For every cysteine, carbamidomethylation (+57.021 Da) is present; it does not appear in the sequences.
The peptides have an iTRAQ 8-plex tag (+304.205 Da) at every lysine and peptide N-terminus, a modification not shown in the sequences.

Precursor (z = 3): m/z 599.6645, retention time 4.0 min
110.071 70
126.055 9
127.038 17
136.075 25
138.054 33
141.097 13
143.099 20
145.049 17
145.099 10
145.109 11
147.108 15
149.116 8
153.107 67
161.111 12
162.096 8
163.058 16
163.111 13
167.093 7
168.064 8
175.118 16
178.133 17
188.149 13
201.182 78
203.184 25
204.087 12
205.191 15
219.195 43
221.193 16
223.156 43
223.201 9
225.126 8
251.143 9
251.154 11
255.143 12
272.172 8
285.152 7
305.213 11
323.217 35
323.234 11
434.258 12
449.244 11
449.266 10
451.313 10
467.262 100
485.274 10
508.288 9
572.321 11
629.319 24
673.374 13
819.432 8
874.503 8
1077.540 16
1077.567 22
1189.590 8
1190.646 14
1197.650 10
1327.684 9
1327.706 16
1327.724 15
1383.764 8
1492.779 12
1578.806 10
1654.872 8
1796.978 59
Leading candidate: EKEETSAAAPR (0.90)
Matched intensity: 8%
Bonds covered: 7 of 10
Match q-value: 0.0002
Neutral mass: 1795.972 Da
Residues the ladder does not order: K2-E4
Identified fragments: {"175.118": "y1", "673.374": "y7", "255.143": "y2-17", "434.258": "b1", "305.213": "tag ion", "572.321": "y6", "485.274": "y5", "1383.764": "b7", "272.172": "y2"}

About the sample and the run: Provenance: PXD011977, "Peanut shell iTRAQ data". Derived from Arachis hypogaea. Protease: trypsin. Instrument | TripleTOF 5600.